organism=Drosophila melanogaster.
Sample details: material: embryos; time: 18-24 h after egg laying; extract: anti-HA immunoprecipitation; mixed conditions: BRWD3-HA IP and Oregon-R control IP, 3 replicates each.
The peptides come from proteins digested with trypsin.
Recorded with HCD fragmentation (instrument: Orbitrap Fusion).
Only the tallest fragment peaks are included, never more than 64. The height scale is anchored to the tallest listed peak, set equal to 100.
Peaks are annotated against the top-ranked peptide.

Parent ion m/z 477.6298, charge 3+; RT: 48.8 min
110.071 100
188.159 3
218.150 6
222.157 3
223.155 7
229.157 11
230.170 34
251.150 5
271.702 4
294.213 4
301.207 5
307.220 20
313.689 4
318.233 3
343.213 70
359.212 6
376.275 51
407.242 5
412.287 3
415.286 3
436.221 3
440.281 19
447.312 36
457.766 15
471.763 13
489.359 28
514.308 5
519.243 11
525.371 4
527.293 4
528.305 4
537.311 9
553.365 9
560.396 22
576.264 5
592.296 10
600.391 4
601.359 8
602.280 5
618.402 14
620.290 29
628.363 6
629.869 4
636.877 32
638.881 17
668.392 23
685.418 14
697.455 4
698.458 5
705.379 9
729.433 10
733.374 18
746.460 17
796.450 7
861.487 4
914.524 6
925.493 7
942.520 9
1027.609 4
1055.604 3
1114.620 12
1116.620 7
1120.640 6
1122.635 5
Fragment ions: [(376.275, "y1"), (489.359, "y2"), (618.402, "y3"), (746.460, "y4"), (861.487, "y5"), (301.207, "b1"), (229.157, "b2^2"), (685.418, "b4"), (343.213, "b4^2"), (407.242, "b5^2"), (942.520, "b6"), (471.763, "b6^2"), (1055.604, "b7"), (528.305, "b7^2"), (600.391, "y3-H2O"), (729.433, "y4-NH3"), (440.281, "b2-NH3"), (553.365, "b3-NH3"), (668.392, "b4-NH3"), (796.450, "b5-NH3"), (925.493, "b6-NH3"), (914.524, "a6"), (1027.609, "a7"), (230.170, "intact tag")]
Likeliest peptide: [TMT6plex]-ARLDQELK[TMT6plex]
ID confidence: 99%
Modifications: a TMT 6/10/11-plex tag on the N-terminus and a TMT 6/10/11-plex tag on K8
Chemical formula: C57[13C]8H113N15[15N]2O18
Calculated monoisotopic mass: 1429.8659 Da
Matched intensity: 45%